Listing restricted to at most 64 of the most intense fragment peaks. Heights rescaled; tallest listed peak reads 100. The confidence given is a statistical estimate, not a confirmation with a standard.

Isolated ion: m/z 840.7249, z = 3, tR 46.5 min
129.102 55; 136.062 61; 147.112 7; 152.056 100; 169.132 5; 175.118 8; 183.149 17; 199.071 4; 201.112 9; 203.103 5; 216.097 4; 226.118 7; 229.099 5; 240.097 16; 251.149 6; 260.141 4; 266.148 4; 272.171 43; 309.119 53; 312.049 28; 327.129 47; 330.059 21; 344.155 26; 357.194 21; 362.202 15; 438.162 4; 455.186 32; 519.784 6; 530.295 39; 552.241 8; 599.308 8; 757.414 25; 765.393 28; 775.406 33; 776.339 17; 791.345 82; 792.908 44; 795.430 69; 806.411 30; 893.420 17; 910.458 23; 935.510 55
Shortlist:
#1 [-17.0265]-QSQQPMKPIS[+79.9663]PVKDPVS[+79.9663]PASQK [0.99]
Formula: C103H172N28O39P2S
Monoisotopic mass: 2519.1532 Da
Cleavages seen: 8 of 21
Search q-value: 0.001
Source protein: TP53-binding protein 1 (TP53BP1, Q12888)
Location: 1085-1106
Species: Homo sapiens
Measured neutral mass: 2519.153 Da
Order not fixed by the main ion series: Q1-S2, M6-D14, P15-S17, P18-A19, S20-Q21
What each peak is: 129.102 y1-18 | 147.112 y1 | 199.071 b2 | 309.119 b3-18 | 327.129 b3 | 344.155 internal SQQ | 357.194 internal PMK | 362.202 y3 | 438.162 b4-17 | 455.186 b4 | 519.784 y10-98^2+ | 530.295 y5 | 552.241 b5 | 599.308 y6-98 | 765.393 b14-98^2+ | 795.430 y8-98 | 806.411 y15-98^2+ | 893.420 y8 | 910.458 y9-98

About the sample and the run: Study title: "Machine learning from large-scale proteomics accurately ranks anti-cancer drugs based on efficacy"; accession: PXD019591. In terms of species, the sample is from Homo sapiens. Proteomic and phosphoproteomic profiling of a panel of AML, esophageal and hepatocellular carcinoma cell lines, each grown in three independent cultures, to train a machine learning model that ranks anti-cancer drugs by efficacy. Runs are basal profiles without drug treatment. Recorded for this sample: material: cancer cell line. The proteins had been digested by trypsin. The data come from Q Exactive Plus.